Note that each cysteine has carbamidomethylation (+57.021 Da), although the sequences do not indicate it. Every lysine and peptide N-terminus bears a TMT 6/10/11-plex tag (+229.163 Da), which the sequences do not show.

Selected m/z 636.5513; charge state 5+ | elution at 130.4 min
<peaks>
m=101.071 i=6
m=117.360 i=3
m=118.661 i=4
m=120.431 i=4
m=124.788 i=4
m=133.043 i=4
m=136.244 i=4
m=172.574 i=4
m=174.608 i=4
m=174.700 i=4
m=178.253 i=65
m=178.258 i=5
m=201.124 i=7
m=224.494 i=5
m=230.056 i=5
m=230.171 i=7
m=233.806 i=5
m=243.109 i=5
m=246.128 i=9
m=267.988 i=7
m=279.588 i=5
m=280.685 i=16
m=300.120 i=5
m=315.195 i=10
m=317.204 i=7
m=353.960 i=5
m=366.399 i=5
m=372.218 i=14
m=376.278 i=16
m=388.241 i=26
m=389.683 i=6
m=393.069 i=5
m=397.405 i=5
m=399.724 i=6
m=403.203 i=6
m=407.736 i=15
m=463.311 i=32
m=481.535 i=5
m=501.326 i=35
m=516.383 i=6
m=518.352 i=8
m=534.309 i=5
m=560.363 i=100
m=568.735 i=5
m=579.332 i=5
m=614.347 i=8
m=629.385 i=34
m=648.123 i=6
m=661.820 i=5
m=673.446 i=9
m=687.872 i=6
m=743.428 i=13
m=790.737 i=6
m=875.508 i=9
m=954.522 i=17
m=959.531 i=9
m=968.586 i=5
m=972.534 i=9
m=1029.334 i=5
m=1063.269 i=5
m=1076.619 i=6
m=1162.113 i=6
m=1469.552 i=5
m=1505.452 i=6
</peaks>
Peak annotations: 376.278 (y1 +K), 463.311 (y2 +S), 560.363 (y3 +P), 280.685 (y3²⁺), 673.446 (y4 +I), 875.508 (y6 +SD), 317.204 (b1 +S), 388.241 (b2 +A), 501.326 (b3 +L), 629.385 (b4 +Q), 743.428 (b5 +N), 972.534 (b8 +AAS), 954.522 (b8-H2O), 201.124 (int. SI), 243.109 (int. QN), 403.203 (int. IAAM(ox)), 101.071 (imm(Q)), 133.043 (imm(C(cam))), 230.171 (tag ion)
Peptide call: SALQNAASIAAM(ox)LLTTECLVSDIPSK [90%]
PTMs: oxidation on M12 | Monoisotopic mass: 3177.7031 Da | Precursor mass error: +5.4 ppm | Taxon: Desulfitobacterium hafniense | Measured neutral mass: 3177.720 Da

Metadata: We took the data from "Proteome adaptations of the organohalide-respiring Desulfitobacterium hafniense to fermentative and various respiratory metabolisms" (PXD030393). The analysed material came from Desulfitobacterium hafniense DCB-2. Experimental condition: strain: DCB-2; material: cells; extract: OFF-Gel peptide fraction; fraction: 01. Cleaved with trypsin. Instrument: Orbitrap Fusion Lumos, HCD.